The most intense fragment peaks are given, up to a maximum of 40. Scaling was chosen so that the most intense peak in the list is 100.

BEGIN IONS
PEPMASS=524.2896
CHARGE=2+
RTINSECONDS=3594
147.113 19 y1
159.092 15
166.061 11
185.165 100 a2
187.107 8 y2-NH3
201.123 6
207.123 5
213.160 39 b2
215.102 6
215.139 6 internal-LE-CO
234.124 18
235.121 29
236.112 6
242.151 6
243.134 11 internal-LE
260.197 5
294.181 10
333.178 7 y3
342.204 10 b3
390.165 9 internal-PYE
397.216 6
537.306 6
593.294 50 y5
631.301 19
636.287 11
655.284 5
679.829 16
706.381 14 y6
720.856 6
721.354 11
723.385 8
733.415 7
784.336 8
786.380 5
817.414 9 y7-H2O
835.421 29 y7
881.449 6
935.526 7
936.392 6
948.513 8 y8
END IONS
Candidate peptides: {"VLELPYEGK": 0.99}
Formula: C49H78N10O15; Error: -0.2 ppm; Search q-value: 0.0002; Protein: Leukocyte elastase inhibitor (SERPINB1, Q1JPB0); Position in protein: 215-223; Species: Bos taurus; Measured neutral mass: 1046.565 Da; Order not fixed by the main ion series: P5-Y6, E7-G8

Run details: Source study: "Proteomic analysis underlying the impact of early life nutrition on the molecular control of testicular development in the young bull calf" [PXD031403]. The sample was sourced from Bos taurus. Sample details: material: testes parenchyma. The proteins had been digested by trypsin. Instrument: Q Exactive, HCD.